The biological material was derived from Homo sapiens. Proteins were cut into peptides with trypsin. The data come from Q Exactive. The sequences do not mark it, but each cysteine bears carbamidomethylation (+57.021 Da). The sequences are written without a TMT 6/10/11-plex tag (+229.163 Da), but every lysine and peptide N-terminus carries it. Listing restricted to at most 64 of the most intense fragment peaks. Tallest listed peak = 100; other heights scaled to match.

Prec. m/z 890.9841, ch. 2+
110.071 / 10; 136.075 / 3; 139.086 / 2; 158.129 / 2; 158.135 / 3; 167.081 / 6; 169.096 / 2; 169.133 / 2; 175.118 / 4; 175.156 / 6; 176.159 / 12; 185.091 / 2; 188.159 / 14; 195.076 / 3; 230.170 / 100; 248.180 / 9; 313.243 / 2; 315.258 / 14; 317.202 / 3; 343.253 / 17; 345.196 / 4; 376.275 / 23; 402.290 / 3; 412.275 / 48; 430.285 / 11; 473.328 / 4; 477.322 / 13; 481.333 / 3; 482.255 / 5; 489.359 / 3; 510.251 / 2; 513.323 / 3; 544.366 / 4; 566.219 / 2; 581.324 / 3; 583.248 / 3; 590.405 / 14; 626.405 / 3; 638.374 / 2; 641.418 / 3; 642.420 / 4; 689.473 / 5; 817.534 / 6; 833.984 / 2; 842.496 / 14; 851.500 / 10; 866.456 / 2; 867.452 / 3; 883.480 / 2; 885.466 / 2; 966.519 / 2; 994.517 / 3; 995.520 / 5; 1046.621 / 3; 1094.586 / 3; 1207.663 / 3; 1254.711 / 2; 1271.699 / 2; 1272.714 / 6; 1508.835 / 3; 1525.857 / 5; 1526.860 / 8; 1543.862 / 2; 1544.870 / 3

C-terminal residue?
The residue is lysine (K).

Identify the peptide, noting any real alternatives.
LS[+79.9663]PENNQVLTK
Estimated probability: 99%

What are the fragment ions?
cleaved tag 230.170, a1 315.258, b1 343.253, y1 376.275, b2-H3PO4 412.275, y2 477.322, a2 482.255, b2 510.251, int(PENNQ) 583.248, y3 590.405, b4-H3PO4 638.374, y4 689.473, y5 817.534, b6-H3PO4 866.456, b7-H3PO4 994.517

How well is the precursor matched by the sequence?
That is an error of -0.1 ppm, since the calculated m/z is 890.9842.

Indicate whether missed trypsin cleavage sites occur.
Count: 0.

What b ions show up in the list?
b1 and b2.

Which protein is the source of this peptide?
Transcription initiation factor TFIID subunit 12 (TAF12, Q16514), residues 50 to 60.